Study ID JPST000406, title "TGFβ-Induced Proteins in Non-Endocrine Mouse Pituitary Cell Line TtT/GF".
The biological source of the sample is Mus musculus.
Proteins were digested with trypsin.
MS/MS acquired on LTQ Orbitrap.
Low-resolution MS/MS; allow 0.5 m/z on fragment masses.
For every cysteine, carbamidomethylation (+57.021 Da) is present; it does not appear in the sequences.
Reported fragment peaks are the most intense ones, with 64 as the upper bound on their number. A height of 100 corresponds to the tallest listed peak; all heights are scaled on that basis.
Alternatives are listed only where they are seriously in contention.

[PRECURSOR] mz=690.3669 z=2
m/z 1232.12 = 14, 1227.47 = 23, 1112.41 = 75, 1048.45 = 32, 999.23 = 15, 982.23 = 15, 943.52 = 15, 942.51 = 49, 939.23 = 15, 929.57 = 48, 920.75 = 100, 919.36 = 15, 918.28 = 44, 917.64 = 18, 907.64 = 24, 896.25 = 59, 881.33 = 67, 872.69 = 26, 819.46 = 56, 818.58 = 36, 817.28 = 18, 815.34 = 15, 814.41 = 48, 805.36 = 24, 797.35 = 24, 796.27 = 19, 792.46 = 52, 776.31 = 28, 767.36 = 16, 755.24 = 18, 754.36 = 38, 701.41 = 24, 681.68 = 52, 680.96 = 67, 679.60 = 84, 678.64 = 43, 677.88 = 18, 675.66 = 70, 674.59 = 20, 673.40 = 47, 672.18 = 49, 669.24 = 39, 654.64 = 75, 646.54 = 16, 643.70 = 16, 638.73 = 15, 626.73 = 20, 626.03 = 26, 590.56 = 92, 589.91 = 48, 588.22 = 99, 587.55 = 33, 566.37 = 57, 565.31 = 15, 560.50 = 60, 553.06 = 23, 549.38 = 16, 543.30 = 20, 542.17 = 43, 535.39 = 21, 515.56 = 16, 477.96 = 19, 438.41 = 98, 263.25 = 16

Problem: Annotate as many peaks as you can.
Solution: y4 at 438.41 | y5 at 566.37 | y6 at 679.60 | y7 at 792.46 | y8 at 920.75 | y9 at 1048.45 | y10²⁺ at 590.56 | b5 at 588.22 | b6 at 701.41 | b7 at 814.41 | b8 at 942.51 | b10 at 1112.41 | b11 at 1227.47 | y5-NH3 at 549.38 | b7-NH3 at 797.35 | prec-H2O²⁺ at 681.68 | b7 M+1 at 815.34 | b8 M+1 at 943.52

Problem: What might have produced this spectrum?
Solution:
1. AEMQQILQGLDK(+6.02) [confident, 99%]

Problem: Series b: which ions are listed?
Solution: b5, b6, b7, b8, b10 and b11.

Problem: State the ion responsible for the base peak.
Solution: Identity of m/z 920.75: y8 - the last 8 residues (QILQGLDK), charge 1+.

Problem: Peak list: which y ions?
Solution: y4, y5, y6, y7, y8, y9 and y10.

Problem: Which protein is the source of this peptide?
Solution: Argininosuccinate lyase (Asl, Q91YI0), residues 58 to 69.